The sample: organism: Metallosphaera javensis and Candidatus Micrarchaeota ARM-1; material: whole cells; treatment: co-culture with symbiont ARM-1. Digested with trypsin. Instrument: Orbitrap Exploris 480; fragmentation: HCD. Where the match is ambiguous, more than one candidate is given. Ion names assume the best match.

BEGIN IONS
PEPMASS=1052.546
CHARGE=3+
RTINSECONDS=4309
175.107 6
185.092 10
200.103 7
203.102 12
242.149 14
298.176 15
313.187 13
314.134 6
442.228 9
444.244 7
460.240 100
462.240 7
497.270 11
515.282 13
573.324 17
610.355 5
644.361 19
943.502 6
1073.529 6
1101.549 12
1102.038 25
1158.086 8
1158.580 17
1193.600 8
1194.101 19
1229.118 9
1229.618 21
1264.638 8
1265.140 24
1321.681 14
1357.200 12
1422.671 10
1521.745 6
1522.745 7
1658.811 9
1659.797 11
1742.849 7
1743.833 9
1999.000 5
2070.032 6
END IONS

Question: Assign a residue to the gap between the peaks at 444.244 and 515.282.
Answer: The spacing of 71.038 matches alanine (A), whose residue mass is 71.037.

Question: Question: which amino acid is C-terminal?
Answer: K, lysine.

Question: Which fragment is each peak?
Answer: 460.240 -> y4; 573.324 -> y5 +L; 644.361 -> y6 +A; 943.502 -> y9 +EAV; 1422.671 -> y13; 1521.745 -> y14 +V; 1658.811 -> y15 +H; 1101.549 -> y21++; 1158.086 -> y22++ +L; 1193.600 -> y23++ +A; 1229.118 -> y24++ +A; 1264.638 -> y25++ +A; 203.102 -> b2 +TT; 444.244 -> b4 +IQ; 515.282 -> b5 +A; 442.228 -> y4-H2O; 2070.032 -> y19-H2O; 185.092 -> b2-H2O; 298.176 -> b3-H2O; 497.270 -> b5-H2O; 610.355 -> b6-H2O; 175.107 -> a2; 200.103 -> internal QA; 242.149 -> internal IQ; 313.187 -> internal IQA; 314.134 -> internal PSE; 1158.580 -> y22++ M+1; 1194.101 -> y23++ M+1; 1229.618 -> y24++ M+1; 1522.745 -> y14 M+1

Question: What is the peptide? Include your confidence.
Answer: TTIQALAAALGGTQSLHVNSYDEAVALPSEK (0.99)

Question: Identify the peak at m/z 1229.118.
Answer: m/z: 1229.118 | Ion: y24++ | Description: the last 24 residues (AALGGTQSLHVNSYDEAVALPSEK), charge 2+

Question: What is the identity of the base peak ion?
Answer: The peak at m/z 460.240 is assigned to y4, which represents the last 4 residues (PSEK), charge 1+.

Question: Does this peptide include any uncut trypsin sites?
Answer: The peptide contains none.

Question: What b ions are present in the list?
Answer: b2, b4 and b5.